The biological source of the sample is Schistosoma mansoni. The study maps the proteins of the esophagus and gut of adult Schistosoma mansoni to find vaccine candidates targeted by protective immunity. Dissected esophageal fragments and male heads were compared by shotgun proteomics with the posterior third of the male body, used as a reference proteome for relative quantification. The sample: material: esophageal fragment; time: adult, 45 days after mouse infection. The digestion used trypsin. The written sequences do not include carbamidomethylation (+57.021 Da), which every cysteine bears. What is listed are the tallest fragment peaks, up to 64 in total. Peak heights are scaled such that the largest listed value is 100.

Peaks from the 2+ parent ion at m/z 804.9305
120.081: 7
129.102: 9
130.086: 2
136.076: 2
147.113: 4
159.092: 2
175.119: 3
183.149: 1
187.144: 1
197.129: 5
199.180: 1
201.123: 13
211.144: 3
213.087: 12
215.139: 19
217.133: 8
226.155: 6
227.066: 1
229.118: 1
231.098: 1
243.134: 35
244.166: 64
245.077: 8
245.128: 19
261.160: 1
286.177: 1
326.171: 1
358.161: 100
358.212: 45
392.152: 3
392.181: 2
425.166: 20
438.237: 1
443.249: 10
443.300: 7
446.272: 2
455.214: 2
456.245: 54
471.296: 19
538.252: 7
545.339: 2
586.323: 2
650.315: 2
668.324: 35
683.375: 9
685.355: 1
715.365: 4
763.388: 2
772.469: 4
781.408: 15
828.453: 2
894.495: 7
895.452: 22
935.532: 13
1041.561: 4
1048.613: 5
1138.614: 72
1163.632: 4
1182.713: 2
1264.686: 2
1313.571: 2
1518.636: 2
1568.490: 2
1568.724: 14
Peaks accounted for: 358.16 = b3+, 1138.61 = y10+, 244.17 = y2+, 456.25 = y4+, 358.21 = internal IPF, 243.13 = b2+, 668.32 = y6+, 425.17 = internal PDPD, 471.30 = internal IPFL, 215.14 = a2+, 245.13 = internal PF, 781.41 = y7+, 201.12 = internal DI-CO, 213.09 = internal PD, 683.38 = internal PFLLPD, 129.10 = y1-H2O+, 217.13 = internal PF-CO, 245.08 = internal ED, 894.50 = y8+, 120.08 = immonium F, 226.16 = y2-H2O+, 147.11 = y1+, 715.37 = b6+, 1041.56 = y9+, 211.14 = internal IP, 650.32 = y6-H2O+, 455.21 = internal EDIP, 828.45 = b7+, 130.09 = y1-NH3+, 183.15 = internal IP-CO, 438.24 = y4-H2O+, 227.07 = internal ED-H2O, 229.12 = internal DI, 326.17 = internal DIP, 261.16 = internal FL
Plausible peptides:
- IEDIPFLLPDPDPK | confident
Modifications: none | Chemical formula: C76H117N15O23 | Calculated mass: 1607.8447 Da | Precursor error: +1.1 ppm | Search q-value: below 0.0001 | Order not shown by the fragments: I1-E2, P9-D10, P11-D12
Probably co-isolated: ITETDIYNLVATVR, 2+, precursor 804.43. Ions: 175.12 = y1+, 446.27 = y4+, 545.34 = y5+, 772.47 = y7+, 935.53 = y8+, 1048.61 = y9+, 1264.69 = y11+